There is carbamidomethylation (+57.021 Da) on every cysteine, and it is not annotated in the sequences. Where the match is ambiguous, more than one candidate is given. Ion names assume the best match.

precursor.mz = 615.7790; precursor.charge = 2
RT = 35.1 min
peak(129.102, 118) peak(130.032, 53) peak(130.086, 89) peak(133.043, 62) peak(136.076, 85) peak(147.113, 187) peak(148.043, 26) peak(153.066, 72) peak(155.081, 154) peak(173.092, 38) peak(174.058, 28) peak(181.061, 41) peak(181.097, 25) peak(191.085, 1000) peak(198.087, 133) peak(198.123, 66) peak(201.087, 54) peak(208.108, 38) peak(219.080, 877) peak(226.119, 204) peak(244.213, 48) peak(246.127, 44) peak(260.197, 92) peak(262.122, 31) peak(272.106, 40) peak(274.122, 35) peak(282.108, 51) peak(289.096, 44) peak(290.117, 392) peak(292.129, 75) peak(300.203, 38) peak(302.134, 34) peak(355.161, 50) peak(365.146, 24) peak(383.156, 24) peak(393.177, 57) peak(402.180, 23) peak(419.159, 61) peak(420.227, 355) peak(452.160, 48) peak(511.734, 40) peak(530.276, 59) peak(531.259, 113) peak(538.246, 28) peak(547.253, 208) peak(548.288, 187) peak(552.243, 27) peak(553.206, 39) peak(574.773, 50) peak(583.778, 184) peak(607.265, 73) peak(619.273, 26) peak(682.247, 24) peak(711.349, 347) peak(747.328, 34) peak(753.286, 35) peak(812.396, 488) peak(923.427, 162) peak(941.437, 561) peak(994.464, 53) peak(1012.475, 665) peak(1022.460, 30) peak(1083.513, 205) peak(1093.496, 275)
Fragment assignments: 129.102 is y1-H2O | 130.086 is y1-NH3 | 133.043 is Imm-C(cam) | 136.076 is Imm-Y | 147.113 is y1 | 155.081 is b2-CH4SO | 173.092 is AE-CO internal | 191.085 is a2 | 201.087 is AE internal | 219.080 is b2 | 226.119 is b3-CH4SO | 246.127 is CL-CO internal | 260.197 is y2 | 262.122 is a3 | 272.106 is b3-H2O | 274.122 is CL internal | 289.096 is QC internal | 290.117 is b3 | 292.129 is YQ internal | 302.134 is AET internal | 355.161 is b4-CH4SO | 393.177 is TYQ internal | 402.180 is QCL internal | 419.159 is b4 | 420.227 is y3 | 452.160 is YQC internal | 530.276 is y4-H2O | 531.259 is y4-NH3 | 548.288 is y4 | 553.206 is TYQC internal | 583.778 is p-CH4SO^2+ | 607.265 is p-NH3^2+ | 619.273 is b6-CH4SO | 711.349 is y5 | 747.328 is b7-CH4SO | 812.396 is y6 | 923.427 is y7-H2O | 941.437 is y7 | 994.464 is y8-H2O | 1012.475 is y8 | 1083.513 is y9
Candidate sequences:
* M[Oxidation]AAETYQCLK [0.99]
Modifications: oxidation on M1
Chemical formula: C51H83N13O18S2
Theoretical neutral mass: 1229.5420 Da
Bonds covered: 9 of 9
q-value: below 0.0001

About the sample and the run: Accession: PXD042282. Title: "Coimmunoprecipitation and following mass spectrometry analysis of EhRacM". Organism(s): Entamoeba histolytica HM-1:IMSS. Experimental condition: strain: HM-1:IMSS; material: trophozoites; genotype: empty vector (pEhEx-HA mock); treatment: DSP crosslinking; medium: BIS medium; extract: anti-HA co-immunoprecipitation eluate. Protease: trypsin. Instrument: Orbitrap Fusion Lumos.